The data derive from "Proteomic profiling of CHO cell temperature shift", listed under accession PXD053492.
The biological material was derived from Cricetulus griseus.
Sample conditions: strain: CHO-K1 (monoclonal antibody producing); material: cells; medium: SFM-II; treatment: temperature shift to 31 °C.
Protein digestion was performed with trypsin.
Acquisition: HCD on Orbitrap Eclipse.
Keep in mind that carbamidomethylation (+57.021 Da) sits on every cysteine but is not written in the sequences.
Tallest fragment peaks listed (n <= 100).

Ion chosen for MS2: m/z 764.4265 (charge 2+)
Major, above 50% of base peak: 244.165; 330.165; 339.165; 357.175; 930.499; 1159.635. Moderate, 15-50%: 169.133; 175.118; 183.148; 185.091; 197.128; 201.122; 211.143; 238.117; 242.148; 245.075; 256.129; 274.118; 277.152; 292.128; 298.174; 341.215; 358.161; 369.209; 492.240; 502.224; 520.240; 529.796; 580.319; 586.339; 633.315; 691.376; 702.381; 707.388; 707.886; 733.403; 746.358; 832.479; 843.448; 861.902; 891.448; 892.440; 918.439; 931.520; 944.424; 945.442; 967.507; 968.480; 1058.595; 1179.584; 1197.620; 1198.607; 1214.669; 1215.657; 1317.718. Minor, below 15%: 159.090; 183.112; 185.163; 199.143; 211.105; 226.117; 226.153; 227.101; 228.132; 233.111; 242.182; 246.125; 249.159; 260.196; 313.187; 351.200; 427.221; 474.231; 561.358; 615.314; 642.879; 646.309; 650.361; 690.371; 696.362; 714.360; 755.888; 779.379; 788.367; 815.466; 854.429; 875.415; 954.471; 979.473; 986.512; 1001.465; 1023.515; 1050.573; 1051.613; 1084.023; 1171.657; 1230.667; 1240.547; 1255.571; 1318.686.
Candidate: LPSAPMVVGDSTILK (0.99)
Modified residues: none
Molecular formula: C68H118N16O21S
Calculated mass: 1526.8378 Da
Observed mass: 1526.838 Da
Order not shown by the fragments: P5-V7, G9-D10, S11-I13, L14-K15
Matched peaks: 1159.635: y11, 832.479: y8, 707.886: y14^2, 733.403: y7, 256.129: int PSA, 238.117: int PSA-H2O, 580.319: y11^2, 1317.718: y13, 341.215: a4, 183.148: a2, 211.143: b2, 369.209: b4, 298.174: b3, 561.358: y5, 696.362: b7, 260.196: y2, 1230.667: y12, 650.361: y13-H2O^2, 351.200: b4-H2O
Further peaks fit a co-eluting peptide: DELLKDLQQSIAR, 2+, precursor 764.92. Ions: 175.118: y1, 245.075: b2, 358.161: b3, 702.381: y6, 714.360: b6, 815.466: y7, 930.499: y8, 1058.595: y9